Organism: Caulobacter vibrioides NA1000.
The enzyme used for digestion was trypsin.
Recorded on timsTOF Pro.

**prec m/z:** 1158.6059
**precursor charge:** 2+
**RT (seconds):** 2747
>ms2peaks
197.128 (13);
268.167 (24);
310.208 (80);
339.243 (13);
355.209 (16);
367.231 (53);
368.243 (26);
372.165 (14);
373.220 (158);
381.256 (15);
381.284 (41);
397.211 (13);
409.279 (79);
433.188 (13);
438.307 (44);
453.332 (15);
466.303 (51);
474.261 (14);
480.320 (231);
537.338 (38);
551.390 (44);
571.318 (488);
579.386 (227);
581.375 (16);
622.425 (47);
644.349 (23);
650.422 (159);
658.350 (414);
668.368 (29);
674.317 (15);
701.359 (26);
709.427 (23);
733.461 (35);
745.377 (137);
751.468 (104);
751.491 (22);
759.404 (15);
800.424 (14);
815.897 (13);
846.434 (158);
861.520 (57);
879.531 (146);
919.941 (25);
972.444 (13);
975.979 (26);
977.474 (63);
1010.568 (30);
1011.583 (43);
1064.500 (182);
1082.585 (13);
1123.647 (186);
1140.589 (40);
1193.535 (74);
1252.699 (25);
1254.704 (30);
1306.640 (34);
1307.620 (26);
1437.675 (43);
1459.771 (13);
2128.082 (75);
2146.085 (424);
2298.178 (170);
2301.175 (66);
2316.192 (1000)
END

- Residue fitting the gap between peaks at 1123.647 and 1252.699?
  The gap amounts to 129.052; the matching residue is glutamate (E) at residue mass 129.043.

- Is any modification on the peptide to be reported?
  None to report.

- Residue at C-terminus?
  Arginine, i.e. R.

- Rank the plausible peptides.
  GIPVIVATQMLESMTSSPTPTR [0.99]

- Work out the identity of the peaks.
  [(197.128, "PV internal"), (268.167, "b3+"), (355.209, "y3-H2O+"), (367.231, "b4+"), (373.220, "y3+"), (409.279, "PVIV internal"), (474.261, "y4+"), (480.320, "b5+"), (551.390, "a6+"), (571.318, "y5+"), (579.386, "b6+"), (622.425, "a7+"), (650.422, "b7+"), (658.350, "y6+"), (733.461, "b8-H2O+"), (745.377, "y7+"), (751.468, "b8+"), (846.434, "y8+"), (861.520, "b9-H2O+"), (879.531, "b9+"), (977.474, "y9+"), (1010.568, "b10+"), (1064.500, "y10+"), (1123.647, "b11+"), (1193.535, "y11+"), (1252.699, "b12+"), (1306.640, "y12+"), (1437.675, "y13+"), (2128.082, "y20-H2O+"), (2146.085, "y20+"), (2316.192, "precursor+")]

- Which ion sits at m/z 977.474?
  The signal at m/z 977.474 is annotated y9+: the last 9 residues (MTSSPTPTR), charge 1+.

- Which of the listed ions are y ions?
  y3, y4, y5, y6, y7, y8, y9, y10, y11, y12, y13 and y20.

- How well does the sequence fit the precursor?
  The expected m/z is 1158.6005, making the error +4.6 ppm.

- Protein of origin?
  Pyruvate kinase (CCNA_02130, A0A0H3C915), residues 268 to 289.